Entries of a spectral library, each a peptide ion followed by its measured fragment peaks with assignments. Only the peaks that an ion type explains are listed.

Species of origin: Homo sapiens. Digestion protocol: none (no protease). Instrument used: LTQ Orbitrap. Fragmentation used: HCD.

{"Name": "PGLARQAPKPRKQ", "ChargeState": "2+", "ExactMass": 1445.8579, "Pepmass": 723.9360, "peakList": {"226.153": [42, "internal PK"],"275.170": [28, "y2"],"495.302": [72, "b5"],"511.295": [29, "y4-NH3"],"528.325": [48, "y4"],"586.852": [119, "b11^2"],"590.353": [34, "y10^2"],"606.332": [29, "b6-NH3"],"642.385": [122, "b12-NH3^2"],"646.895": [28, "y11^2"],"650.898": [909, "b12^2"],"714.929": [73, "p-H2O^2"],"715.421": [999, "p-NH3^2"],"736.437": [26, "y6-NH3"],"753.471": [60, "y6"],"824.506": [48, "y7"],"919.543": [86, "b9"],"952.566": [89, "y8"],"1162.679": [29, "y10-NH3"]}}
Reliability: 0.99

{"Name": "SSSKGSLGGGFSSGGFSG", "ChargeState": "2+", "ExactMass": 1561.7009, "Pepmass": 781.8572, "peakList": {"120.080": [999, "imm(F)"],"163.071": [418, "y2"],"207.111": [119, "internal FS-CO"],"216.133": [171, "internal SK"],"235.106": [248, "internal FS"],"262.118": [170, "internal GGF"],"292.127": [189, "y3-H2O"],"310.138": [202, "y3"],"349.149": [264, "y4-H2O"],"424.182": [146, "y5"],"429.209": [122, "b5-H2O"],"534.249": [237, "b6"],"589.775": [119, "b14-H2O^2"],"618.286": [150, "b15-H2O^2"],"627.289": [119, "b15^2"],"647.335": [213, "b7"],"761.372": [139, "b9"],"772.841": [145, "p-H2O^2"],"818.398": [130, "b10"],"965.467": [307, "b11"],"1052.496": [243, "b12"],"1235.552": [207, "b15-H2O"],"1253.574": [549, "b15"]}}
Reliability: 0.99